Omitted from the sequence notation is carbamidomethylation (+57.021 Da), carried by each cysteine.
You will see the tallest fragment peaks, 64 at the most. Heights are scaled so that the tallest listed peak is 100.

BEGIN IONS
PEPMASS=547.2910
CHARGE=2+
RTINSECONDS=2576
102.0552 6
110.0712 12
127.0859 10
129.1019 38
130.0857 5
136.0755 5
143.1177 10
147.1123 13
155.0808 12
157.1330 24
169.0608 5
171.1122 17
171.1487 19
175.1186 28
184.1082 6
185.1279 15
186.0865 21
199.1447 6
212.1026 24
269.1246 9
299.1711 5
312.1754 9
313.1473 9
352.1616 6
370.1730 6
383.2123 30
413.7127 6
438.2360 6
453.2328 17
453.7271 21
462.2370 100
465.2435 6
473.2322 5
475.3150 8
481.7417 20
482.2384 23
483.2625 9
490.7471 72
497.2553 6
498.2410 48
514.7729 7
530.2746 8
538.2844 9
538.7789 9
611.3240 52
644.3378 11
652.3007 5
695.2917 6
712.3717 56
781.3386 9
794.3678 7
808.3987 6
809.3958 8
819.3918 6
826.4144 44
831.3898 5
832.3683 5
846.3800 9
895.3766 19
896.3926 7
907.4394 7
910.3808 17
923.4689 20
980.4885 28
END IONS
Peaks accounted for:
175.12: y1
312.18: y2
383.21: y3
498.24: y4
611.32: y5
712.37: y6
826.41: y7
413.71: y7++
923.47: y8
462.24: y8++
980.49: y9
490.75: y9++
171.11: b2
808.40: y7-H2O
809.40: y7-NH3
453.23: y8-H2O++
453.73: y8-NH3++
481.74: y9-H2O++
482.24: y9-NH3++
465.24: b5-H2O
143.12: a2
538.28: prec-H2O++
538.78: prec-NH3++
127.09: int. GP-CO
155.08: int. GP
184.11: int. PN-CO
212.10: int. PN
269.12: int. GPN
313.15: int. PNT
370.17: int. GPNT
110.07: H immonium
Match: IGPNTLDAHR
Match probability: 99%
Chemical formula: C46H76N16O15 | Error: -0.1 ppm | Intensity explained: 69% | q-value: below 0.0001 | Observed mass: 1092.567 Da | Stretches of unproven order: none

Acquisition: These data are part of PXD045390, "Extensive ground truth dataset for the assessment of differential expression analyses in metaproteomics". Digestion enzyme: trypsin. Acquired on Orbitrap Exploris 480 with HCD.